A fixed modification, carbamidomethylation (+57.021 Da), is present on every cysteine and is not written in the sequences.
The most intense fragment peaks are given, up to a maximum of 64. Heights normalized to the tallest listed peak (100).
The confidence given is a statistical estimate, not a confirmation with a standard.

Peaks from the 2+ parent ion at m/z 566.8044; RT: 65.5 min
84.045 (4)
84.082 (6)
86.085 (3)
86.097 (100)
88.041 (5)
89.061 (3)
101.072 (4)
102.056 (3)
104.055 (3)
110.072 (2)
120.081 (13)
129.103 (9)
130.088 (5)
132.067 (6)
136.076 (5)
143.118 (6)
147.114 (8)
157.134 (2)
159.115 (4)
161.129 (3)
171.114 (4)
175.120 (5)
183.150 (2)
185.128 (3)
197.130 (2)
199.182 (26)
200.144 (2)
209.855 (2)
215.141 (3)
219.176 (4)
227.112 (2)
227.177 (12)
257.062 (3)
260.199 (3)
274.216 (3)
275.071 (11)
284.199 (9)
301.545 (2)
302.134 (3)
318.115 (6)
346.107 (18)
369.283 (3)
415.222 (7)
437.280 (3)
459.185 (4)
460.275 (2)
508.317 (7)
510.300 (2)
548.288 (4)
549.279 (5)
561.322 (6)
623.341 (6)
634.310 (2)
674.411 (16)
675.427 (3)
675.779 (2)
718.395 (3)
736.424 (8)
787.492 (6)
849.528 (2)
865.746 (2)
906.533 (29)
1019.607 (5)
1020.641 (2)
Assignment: [+27.9949]-MDAILTEAIK
ID confidence: probable
PTMs: formylation on the N-terminus; Formula: C49H85N11O17S; Monoisotopic mass: 1131.5846 Da; Mass error: +8.5 ppm; Share of listed intensity explained: 61%; Backbone bonds with an ion: 7 of 9; Precursor neutral mass: 1131.594 Da
Peak identities: 86.097: L/I immonium, 199.182: internal-IL-28, 346.107: b3, 674.411: y6, 227.177: internal-IL, 275.071: b2, 129.103: y1-18, 147.114: y1, 415.222: internal-LTEA, 318.115: a3, 561.322: y5, 787.492: y7, 84.082: K-17 immonium, 130.088: y1-17, 88.041: D immonium, 459.185: b4, 84.045: E-18 immonium, 104.055: M immonium, 302.134: internal-TEA, 185.128: internal-AI, 257.062: b2-18, 260.199: y2, 215.141: internal-LT, 102.056: E immonium, 197.130: internal-LT-18, 460.275: y4, 157.134: internal-AI-28

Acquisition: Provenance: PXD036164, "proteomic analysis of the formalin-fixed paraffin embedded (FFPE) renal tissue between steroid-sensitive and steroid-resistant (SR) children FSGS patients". Taxon: Homo sapiens. Pediatric focal segmental glomerulosclerosis patients were compared by steroid response to find proteins and pathways linked to steroid resistance. Formalin-fixed paraffin-embedded renal biopsies from steroid-sensitive and steroid-resistant patients were profiled by label-free LC-MS/MS proteomics. Sample details: material: kidney biopsy, formalin-fixed paraffin-embedded; clinical group: focal segmental glomerulosclerosis (children). Protease: trypsin. MS/MS on Q Exactive HF, fragmentation by HCD.